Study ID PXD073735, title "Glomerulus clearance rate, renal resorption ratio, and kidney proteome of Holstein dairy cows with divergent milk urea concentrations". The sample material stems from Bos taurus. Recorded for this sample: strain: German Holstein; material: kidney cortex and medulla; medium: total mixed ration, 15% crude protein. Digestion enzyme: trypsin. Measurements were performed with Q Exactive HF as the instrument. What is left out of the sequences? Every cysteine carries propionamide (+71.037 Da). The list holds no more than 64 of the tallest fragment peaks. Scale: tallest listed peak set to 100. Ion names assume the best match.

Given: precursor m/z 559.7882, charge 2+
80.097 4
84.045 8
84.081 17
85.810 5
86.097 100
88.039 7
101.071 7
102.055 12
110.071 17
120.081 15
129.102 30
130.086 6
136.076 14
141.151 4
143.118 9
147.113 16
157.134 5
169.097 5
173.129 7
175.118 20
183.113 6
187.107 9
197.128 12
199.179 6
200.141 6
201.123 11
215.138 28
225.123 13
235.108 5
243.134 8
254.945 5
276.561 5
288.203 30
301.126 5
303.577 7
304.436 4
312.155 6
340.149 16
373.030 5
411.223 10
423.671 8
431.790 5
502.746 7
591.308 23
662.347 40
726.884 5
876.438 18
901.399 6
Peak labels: 175.118: y1, 288.203: y2, 591.308: y5, 662.347: y6, 876.438: y8, 243.134: b2, 225.123: b2-H2O, 340.149: b3-H2O, 102.055: a1, 215.138: a2, 84.045: E-H2O immonium, 86.097: L/I immonium, 88.039: D immonium
Best hit: ELDVASTDLR - 99%
PTMs: none | Calculated mass: 1117.5615 Da | Precursor mass error: +0.3 ppm | Share of listed intensity explained: 52% | Backbone bonds with an ion: 5 of 9 | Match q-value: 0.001 | From protein: E3 ubiquitin-protein ligase TRIM21 (TRIM21, Q7YRV4) | Organism: Bos taurus | Observed mass: 1117.562 Da